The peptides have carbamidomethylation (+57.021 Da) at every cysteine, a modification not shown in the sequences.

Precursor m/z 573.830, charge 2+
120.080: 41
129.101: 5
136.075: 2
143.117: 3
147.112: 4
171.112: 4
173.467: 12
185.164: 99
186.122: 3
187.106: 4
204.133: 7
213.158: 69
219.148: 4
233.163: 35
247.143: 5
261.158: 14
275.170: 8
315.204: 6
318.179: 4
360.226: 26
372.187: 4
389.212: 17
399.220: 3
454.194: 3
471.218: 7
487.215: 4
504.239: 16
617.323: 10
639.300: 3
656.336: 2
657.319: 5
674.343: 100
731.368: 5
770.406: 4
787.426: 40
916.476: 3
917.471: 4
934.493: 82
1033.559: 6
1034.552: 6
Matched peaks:
y1 +K	147.112
y2 +G	204.133
y3 +A	275.170
y4 +N	389.212
y5 +D	504.239
y6 +L	617.323
y7 +G	674.343
y8 +L	787.426
y9 +F	934.493
y10 +V	1033.559
b2 +LV	213.158
b3 +F	360.226
y1-H2O	129.101
y2-H2O	186.122
y2-NH3	187.106
y4-NH3	372.187
y5-NH3	487.215
y7-H2O	656.336
y7-NH3	657.319
y8-NH3	770.406
y9-H2O	916.476
y9-NH3	917.471
a2	185.164
internal-LG-CO	143.117
internal-LG	171.112
internal-VF-CO	219.148
internal-FL-CO	233.163
internal-VF	247.143
internal-FL	261.158
internal-FLG	318.179
internal-LGLD	399.220
imm(F)	120.080
Proposed peptide: LVFLGLDNAGK 85%; IVFLGLDNAGK 15%
The I/L forms fit the peaks equally well.
Chemical formula: C53H87N13O15
Calculated monoisotopic mass: 1145.6445 Da
Measured neutral mass: 1145.645 Da

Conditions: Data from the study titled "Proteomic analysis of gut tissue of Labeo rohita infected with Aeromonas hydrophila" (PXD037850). Sample organism: Labeo rohita. Conditions of this sample: material: intestine tissue; treatment: vehicle (PBS injection); time: 48 hours post infection. The protein sample was treated with trypsin for digestion. Data were collected with HCD fragmentation on Orbitrap Fusion.